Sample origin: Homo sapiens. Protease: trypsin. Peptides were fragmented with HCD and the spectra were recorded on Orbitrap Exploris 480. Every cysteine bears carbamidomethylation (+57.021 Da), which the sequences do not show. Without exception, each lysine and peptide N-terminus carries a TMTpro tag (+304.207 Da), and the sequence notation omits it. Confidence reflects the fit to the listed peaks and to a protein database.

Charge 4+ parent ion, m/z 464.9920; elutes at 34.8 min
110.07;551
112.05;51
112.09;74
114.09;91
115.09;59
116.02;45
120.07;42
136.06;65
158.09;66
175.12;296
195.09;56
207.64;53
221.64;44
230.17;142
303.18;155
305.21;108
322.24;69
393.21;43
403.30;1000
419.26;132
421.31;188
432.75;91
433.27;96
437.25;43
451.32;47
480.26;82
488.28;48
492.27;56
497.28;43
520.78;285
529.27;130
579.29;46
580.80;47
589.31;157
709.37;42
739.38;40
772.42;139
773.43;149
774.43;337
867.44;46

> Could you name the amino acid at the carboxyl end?
Arginine (R).

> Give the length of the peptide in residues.
The peptide is 13 residues long.

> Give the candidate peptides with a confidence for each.
NCTHGVQARPEQR (0.99)

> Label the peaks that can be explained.
immonium H at 110.07 | immonium R-NH3 at 112.09 | y1-NH3 at 158.09 | y1 at 175.12 | y2 at 303.18 | intact tag at 305.21 | y10 3+ at 393.21 | b1 at 419.26 | y8 2+ at 492.27 | y9 2+ at 520.78 | y4 at 529.27 | b2 at 579.29 | y10-NH3 2+ at 580.80 | y10 2+ at 589.31 | y6-NH3 at 739.38 | y7-NH3 at 867.44

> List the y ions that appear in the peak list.
y1, y2, y4, y8, y9 and y10.

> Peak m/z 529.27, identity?
The m/z 529.27 peak is y4, meaning the last 4 residues (PEQR), charge 1+.